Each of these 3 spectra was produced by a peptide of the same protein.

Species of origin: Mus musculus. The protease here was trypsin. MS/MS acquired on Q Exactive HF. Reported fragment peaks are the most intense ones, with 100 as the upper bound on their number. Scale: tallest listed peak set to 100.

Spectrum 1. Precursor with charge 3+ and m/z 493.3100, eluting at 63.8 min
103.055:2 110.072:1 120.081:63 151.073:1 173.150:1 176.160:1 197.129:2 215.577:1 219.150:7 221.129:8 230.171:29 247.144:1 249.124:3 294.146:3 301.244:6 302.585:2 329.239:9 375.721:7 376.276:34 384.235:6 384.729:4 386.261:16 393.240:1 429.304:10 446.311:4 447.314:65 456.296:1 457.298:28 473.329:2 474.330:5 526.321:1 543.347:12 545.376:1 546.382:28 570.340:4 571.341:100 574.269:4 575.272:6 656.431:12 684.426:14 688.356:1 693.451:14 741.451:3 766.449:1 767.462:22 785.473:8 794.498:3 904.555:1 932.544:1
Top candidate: [TMT6plex]-VGANITFVAK[TMT6plex]
Est. probability: 0.99
Could also be: nothing close
Ions assigned: 571.341 b4; 447.314 y2; 120.081 immonium F; 376.276 y1; 230.171 tag ion; 457.298 b3; 546.382 y3; 767.462 b6-H2O; 386.261 b2; 684.426 b5; 693.451 y4; 543.347 a4; 656.431 a5; 429.304 a3; 329.239 b1; 221.129 internal TF-CO; 785.473 b6; 219.150 internal FV-CO; 301.244 a1; 249.124 internal TF; 794.498 y5; 932.544 b7; 247.144 internal FV

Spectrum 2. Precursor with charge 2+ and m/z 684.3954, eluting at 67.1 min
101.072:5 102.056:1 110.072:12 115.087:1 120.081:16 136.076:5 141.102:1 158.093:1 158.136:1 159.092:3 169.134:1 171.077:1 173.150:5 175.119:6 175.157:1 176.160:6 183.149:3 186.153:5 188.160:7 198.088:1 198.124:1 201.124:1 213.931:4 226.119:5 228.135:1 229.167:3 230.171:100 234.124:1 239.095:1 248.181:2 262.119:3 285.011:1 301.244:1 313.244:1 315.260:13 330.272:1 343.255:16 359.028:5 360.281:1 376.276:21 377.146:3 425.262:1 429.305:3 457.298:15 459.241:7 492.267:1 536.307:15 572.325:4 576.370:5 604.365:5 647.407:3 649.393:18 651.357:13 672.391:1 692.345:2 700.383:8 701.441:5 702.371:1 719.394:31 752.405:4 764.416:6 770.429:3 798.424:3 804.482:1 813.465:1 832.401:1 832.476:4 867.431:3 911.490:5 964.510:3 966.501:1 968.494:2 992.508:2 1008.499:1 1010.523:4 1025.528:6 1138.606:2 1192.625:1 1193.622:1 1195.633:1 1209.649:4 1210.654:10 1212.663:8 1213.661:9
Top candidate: [TMT6plex]-LNFDLC[Carbamidomethyl]K[TMT6plex]
Est. probability: 0.99
Could also be: nothing close
Ions assigned: 230.171 tag ion; 719.394 b4; 376.276 y1; 649.393 y3; 120.081 immonium F; 343.255 b1; 536.307 y2; 457.298 b2; 315.260 a1; 1025.528 y6; 764.416 y4; 911.490 y5; 576.370 a3; 604.365 b3; 832.476 b5; 377.146 internal NFD; 429.305 a2; 964.510 a6; 992.508 b6; 702.371 b4-NH3; 804.482 a5; 1008.499 y6-NH3

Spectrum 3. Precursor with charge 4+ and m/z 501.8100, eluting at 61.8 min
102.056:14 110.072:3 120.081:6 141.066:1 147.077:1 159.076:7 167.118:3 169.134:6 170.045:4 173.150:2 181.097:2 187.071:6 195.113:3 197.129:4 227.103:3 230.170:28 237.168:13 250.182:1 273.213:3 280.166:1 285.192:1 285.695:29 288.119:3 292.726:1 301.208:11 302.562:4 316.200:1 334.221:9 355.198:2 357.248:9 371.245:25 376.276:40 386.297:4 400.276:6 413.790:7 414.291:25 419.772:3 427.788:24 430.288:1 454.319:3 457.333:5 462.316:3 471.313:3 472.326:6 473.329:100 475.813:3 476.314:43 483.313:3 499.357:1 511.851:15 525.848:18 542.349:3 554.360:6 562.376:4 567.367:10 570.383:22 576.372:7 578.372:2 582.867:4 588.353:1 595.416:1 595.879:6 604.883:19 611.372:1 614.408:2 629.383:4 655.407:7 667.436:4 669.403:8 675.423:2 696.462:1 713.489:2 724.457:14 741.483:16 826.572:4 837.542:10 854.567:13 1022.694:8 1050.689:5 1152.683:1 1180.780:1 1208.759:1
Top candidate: [TMT6plex]-LRLEIPVTGEPPPK[TMT6plex]
Est. probability: 0.90
Could also be: nothing close
Ions assigned: 473.329 y2; 476.314 b6²⁺; 376.276 y1; 285.695 y3²⁺; 230.170 tag ion; 371.245 b4²⁺; 427.788 b5²⁺; 570.383 y3; 604.883 b9²⁺; 525.848 b7²⁺; 741.483 b4; 102.056 immonium E; 724.457 b4-NH3; 854.567 b5; 237.168 y2²⁺; 567.367 b8-H2O²⁺; 837.542 b5-NH3; 334.221 y4²⁺; 1022.694 a7; 669.403 b10²⁺; 576.372 b8²⁺; 159.076 internal TG; 187.071 internal GE; 595.879 b9-H2O²⁺; 169.134 internal PV-CO; 1050.689 b7; 197.129 internal PV; 667.436 y4; 826.572 a5; 227.103 internal EP; 288.119 internal TGE; 167.118 internal PP-CO; 195.113 internal PP; 355.198 internal PVTG; 713.489 a4; 595.416 b3-NH3; 250.182 b2²⁺; 1208.759 b9; 141.066 internal TG-H2O; 499.357 b2

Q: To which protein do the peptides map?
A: Myosin-binding protein C, slow-type (Mybpc1, A0A571BEN1).

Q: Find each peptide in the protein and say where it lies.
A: VGANITFVAK (58-67), LRLEIPVTGEPPPK (530-543), LNFDLCK (656-662).

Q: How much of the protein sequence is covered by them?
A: Of 1139 residues, they cover 31 (3%).